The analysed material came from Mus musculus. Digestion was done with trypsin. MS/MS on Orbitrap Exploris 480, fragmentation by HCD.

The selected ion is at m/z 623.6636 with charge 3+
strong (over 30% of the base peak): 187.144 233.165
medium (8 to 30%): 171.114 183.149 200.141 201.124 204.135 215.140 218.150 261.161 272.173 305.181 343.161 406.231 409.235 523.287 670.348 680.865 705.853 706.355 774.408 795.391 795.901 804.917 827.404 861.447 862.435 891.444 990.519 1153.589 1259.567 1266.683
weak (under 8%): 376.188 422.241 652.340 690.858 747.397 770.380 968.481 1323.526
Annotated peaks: 204.14 (y2 +GK), 305.18 (y3 +T), 406.23 (y4 +T), 747.40 (y7 +NNI), 862.44 (y8 +D), 990.52 (y9 +K), 1153.59 (y10 +Y), 1266.68 (y11 +L), 690.86 (y12++ +N), 804.92 (y14++ +DI), 861.45 (y15++ +L), 261.16 (b2 +FL), 376.19 (b3 +D), 795.90 (y14-H2O++), 233.17 (a2), 343.16 (internal-DIN)
First choice: FLDINLYKDNNITTGK
Reliability: high, 99%
Modified residues: none | Molecular formula: C84H133N21O27 | Calculated monoisotopic mass: 1867.9680 Da | Explained intensity: 36% | Protein's organism: Mus musculus | Order not shown by the fragments: N10-I12, G15-K16